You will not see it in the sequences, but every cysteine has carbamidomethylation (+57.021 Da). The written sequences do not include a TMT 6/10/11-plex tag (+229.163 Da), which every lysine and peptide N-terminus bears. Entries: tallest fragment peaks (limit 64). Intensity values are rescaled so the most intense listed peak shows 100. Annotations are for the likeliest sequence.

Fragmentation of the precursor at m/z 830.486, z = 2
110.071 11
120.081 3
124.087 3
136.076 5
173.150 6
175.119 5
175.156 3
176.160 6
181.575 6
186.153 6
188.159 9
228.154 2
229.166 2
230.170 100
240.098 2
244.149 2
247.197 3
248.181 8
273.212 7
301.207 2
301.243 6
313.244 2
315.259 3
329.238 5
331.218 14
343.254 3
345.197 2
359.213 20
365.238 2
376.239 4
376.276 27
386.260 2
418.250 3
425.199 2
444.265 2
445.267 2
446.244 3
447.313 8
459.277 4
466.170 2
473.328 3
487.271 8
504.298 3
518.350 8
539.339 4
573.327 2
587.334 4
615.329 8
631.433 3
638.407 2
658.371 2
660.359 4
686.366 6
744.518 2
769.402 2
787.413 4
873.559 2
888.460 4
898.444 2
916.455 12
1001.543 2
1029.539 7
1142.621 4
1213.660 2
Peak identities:
- y1, 376.276
- y2, 447.313
- y3, 518.350
- y4, 631.433
- y5, 744.518
- y6, 873.559
- b1, 359.213
- b2, 487.271
- b3, 615.329
- b4, 686.366
- b5, 787.413
- b6, 916.455
- b7, 1029.539
- b8, 1142.621
- b9, 1213.660
- b5-H2O, 769.402
- b6-H2O, 898.444
- a1, 331.218
- a2, 459.277
- a3, 587.334
- a4, 658.371
- a6, 888.460
- a7, 1001.543
- tag ion, 230.170
ID: EQQATELLAAK 99%
Modifications: only the fixed ones
Formula: C67[13C]8H128N16[15N]2O23
Explained intensity: 63%
Bond coverage: 10 of 10
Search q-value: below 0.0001
Source protein: Kinesin-like protein KIF3C (Kif3c, O35066)
Position in protein: 505-515
Protein's organism: Mus musculus

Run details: The biological source of the sample is Mus musculus. The sample: strain: C57BL/6J background; material: hippocampus; time: postnatal day 20; extract: total proteome (phospho-enrichment flow-through), high-pH reversed-phase fraction; tmt mix: 5 control and 5 Ndr1/2 double knockout hippocampi; fraction: high-pH fraction 4. Proteolysis: trypsin. The spectra come from Orbitrap Eclipse, and fragmentation was by HCD.